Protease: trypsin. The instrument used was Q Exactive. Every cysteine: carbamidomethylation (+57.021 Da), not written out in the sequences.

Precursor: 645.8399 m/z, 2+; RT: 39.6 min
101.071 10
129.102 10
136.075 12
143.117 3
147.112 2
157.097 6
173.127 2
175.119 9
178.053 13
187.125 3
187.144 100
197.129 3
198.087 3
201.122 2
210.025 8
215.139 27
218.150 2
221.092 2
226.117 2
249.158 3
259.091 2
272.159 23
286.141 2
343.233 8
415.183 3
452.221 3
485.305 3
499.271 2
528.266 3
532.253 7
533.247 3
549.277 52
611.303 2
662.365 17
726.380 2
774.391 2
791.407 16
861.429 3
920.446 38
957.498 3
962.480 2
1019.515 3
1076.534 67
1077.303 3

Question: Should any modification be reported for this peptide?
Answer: No, there is none to report.

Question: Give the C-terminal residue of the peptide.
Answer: R (arginine).

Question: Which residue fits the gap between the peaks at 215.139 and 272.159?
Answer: Subtraction gives 57.020, which matches the residue mass of glycine (G) (57.021).

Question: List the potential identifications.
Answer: TIGVEEIPGGYR - near certain

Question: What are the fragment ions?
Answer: 187.144 (a2), 1076.534 (y10), 549.277 (y5), 920.446 (y8), 215.139 (b2), 272.159 (b3), 662.365 (y6), 791.407 (y7), 136.075 (Y immonium), 129.102 (internal GV-CO), 175.119 (y1), 532.253 (y5-NH3), 157.097 (internal GV), 415.183 (internal GVEE), 1019.515 (y9), 197.129 (b2-H2O), 452.221 (y4), 286.141 (internal GVE), 611.303 (b6-H2O), 221.092 (internal GY), 259.091 (internal EE)